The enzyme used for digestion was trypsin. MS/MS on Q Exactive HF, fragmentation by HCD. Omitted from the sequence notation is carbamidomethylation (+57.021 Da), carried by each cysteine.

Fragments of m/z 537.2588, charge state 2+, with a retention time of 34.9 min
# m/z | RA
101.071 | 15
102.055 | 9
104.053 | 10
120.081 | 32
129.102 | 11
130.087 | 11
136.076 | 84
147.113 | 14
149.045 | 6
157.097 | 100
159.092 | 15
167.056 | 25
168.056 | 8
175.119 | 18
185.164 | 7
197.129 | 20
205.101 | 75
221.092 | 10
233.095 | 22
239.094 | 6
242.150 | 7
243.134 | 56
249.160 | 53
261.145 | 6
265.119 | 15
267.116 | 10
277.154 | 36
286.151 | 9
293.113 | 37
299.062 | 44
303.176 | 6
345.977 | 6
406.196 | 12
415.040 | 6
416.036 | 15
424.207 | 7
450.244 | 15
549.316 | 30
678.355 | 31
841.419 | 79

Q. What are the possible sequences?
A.
  TMYEVFQR - 0.99

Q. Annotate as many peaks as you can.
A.
mz,ion
136.076,imm. Y
841.419,y6+
205.101,a2+
293.113,int(YE)
120.081,imm. F
678.355,y5+
549.316,y4+
233.095,b2+
175.119,y1+
265.119,int(YE-CO)
450.244,y3+
101.071,imm. Q
104.053,imm. M
286.151,y2-NH3+
102.055,imm. E
303.176,y2+

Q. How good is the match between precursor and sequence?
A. The calculated m/z is 537.2579, so the error is +1.8 ppm.

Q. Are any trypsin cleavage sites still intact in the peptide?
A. There are none.